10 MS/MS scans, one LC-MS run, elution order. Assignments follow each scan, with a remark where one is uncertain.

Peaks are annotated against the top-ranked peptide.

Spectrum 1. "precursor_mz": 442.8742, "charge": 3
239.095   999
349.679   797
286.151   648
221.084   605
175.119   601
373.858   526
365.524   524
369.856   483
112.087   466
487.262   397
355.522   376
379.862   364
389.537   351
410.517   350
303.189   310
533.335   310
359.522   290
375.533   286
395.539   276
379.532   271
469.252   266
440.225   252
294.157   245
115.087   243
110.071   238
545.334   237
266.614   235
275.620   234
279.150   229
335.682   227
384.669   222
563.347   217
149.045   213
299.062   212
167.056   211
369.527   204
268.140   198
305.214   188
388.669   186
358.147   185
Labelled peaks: -
Proposed peptide: none found

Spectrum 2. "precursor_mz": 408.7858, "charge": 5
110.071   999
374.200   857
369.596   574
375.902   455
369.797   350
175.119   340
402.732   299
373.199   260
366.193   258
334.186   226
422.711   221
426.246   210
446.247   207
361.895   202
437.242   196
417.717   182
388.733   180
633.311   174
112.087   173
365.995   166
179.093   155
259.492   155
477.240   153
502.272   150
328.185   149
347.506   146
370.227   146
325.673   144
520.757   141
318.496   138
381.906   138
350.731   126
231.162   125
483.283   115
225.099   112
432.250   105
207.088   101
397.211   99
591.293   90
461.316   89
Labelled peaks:
110.071 Imm-H
112.087 Imm-R-NH3
175.119 y1
207.088 internal HS-H2O
225.099 internal HS
231.162 b1^2+
325.673 y5^2+
374.200 y6^2+
402.732 b4-H3PO4^2+
446.247 b5-H3PO4^2+
461.316 b1
477.240 y8-H3PO4^2+
502.272 y4-NH3
520.757 y9-H3PO4^2+
633.311 y5-NH3
Proposed peptide: (+304.21)-RHS(+79.97)HSHS(+79.97)PMSTRR
Match confidence: 0.55
Competing matches: (+304.21)-RHS(+79.97)HS(+79.97)HSPMSTRR, 0.05
The fragments leave the site open.

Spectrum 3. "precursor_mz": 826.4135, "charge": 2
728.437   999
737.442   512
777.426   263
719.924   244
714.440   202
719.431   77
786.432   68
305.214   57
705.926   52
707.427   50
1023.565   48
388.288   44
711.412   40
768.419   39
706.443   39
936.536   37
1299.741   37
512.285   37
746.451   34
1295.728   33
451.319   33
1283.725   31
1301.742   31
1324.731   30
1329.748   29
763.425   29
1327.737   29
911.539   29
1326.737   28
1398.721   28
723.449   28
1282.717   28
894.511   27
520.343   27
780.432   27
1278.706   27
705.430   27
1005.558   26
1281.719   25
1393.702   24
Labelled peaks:
305.214 whole tag
451.319 y1
520.343 a2
711.412 b3
777.426 prec-H3PO4^2+
780.432 b4-H3PO4
936.536 b5-H3PO4
Proposed peptide: (+304.21)-SRYS(+79.97)RS(+79.97)K(+304.21)
Match confidence: 0.70
Competing matches: (+304.21)-S(+79.97)RYSRS(+79.97)K(+304.21), 0.10
The fragments leave the site open.

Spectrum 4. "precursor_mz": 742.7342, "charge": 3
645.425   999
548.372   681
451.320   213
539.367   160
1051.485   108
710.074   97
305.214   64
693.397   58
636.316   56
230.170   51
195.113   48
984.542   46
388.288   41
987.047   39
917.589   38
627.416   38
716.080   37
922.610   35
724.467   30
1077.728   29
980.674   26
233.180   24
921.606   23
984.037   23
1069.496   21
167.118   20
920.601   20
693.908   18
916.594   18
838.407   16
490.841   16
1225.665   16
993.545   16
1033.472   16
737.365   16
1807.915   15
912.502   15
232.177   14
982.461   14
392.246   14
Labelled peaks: -
Proposed peptide: unknown

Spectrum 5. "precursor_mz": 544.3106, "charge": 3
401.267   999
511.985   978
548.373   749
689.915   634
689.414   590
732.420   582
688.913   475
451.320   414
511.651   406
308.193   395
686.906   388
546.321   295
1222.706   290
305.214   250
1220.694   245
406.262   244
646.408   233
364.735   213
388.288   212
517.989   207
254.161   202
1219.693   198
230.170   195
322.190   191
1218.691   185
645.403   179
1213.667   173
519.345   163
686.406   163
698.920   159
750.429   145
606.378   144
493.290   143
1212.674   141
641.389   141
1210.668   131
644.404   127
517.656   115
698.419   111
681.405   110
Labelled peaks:
305.214 whole tag
401.267 y4^2+
406.262 b1
451.320 y1
493.290 b7-H3PO4^2+
511.651 prec-H3PO4^3+
519.345 b2
548.373 y2
606.378 b3
732.420 b5-H3PO4
Proposed peptide: (+304.21)-TLSGS(+79.97)PRPK(+304.21)
Match confidence: 0.90
Competing matches: nothing close

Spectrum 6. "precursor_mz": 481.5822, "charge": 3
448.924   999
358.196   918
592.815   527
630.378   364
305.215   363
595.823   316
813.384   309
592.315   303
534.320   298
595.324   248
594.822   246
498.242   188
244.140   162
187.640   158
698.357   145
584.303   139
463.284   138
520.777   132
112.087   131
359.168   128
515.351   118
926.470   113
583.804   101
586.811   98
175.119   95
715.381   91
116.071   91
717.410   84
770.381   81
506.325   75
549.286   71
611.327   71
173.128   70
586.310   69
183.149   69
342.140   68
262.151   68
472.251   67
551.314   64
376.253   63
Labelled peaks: -
Proposed peptide: no confident match

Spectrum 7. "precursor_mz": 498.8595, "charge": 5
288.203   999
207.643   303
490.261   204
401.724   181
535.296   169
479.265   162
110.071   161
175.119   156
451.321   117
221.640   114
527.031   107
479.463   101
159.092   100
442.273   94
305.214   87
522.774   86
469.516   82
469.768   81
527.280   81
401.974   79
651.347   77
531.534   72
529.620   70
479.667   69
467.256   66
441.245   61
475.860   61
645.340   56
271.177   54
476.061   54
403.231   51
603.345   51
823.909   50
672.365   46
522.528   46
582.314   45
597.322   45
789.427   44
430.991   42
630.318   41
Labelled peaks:
110.071 Imm-H
159.092 Imm-W
175.119 y1
221.640 b1^2+
271.177 y2-NH3
288.203 y2
305.214 whole tag
403.231 y3
441.245 b5-H2O^2+
442.273 b1
479.265 prec-H3PO4^5+
479.463 prec-H3PO4^5+ iso1
479.667 prec-H3PO4^5+ iso2
490.261 y4
603.345 y5
672.365 b3
789.427 y6
Proposed peptide: (+304.21)-HTEARPPRRES(+79.97)WISDIR
Match confidence: 0.60
Competing matches: (+304.21)-HT(+79.97)EARPPRRESWISDIR, 0.35
The fragments leave the site open.

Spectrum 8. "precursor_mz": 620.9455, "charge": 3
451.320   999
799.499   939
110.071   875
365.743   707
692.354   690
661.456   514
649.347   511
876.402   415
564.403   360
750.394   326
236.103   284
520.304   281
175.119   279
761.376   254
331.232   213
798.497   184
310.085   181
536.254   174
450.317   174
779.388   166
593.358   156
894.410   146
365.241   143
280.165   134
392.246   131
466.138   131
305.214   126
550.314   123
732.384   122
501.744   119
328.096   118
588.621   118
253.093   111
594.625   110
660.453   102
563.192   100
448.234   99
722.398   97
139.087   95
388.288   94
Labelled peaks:
175.119 y1
Proposed peptide: (+42.01)-TGGVTSELPETEY(+79.97)SLR
Match confidence: 0.25
Competing matches: (+42.01)-TGGVTSELPET(+79.97)EYSLR, 0.10; (+42.01)-TGGVTSELPETEYS(+79.97)LR, 0.05
The fragments leave the site open.

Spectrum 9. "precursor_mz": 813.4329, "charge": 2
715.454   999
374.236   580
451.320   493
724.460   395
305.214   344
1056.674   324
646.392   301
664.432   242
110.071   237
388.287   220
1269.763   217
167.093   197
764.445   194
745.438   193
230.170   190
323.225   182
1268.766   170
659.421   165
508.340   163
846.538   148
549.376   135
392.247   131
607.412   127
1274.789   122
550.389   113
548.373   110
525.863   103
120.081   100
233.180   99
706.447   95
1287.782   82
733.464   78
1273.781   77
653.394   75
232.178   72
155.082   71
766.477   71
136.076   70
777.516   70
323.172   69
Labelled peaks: -
Proposed peptide: unidentified

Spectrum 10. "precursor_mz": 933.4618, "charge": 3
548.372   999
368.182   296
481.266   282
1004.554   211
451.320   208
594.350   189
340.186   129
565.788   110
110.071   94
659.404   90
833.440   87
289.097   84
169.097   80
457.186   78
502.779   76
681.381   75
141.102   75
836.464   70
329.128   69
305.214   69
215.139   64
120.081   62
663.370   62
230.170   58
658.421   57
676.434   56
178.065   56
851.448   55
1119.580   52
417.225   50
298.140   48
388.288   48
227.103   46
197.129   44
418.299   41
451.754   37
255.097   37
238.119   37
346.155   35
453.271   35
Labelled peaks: -
Proposed peptide: no confident match

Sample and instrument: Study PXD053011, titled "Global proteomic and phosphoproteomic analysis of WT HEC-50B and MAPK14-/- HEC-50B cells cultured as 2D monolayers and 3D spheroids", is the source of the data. Species: Homo sapiens. Conditions of this sample: strain: HEC-50B; material: cells; time: 12 days culture; extract: phosphopeptides (Fe-NTA enrichment); mixed conditions: wild type and MAPK14 knockout, 2D monolayer and 3D spheroid; fraction: 1. Proteolysis was carried out with trypsin. Acquisition: HCD on Orbitrap Exploris 480.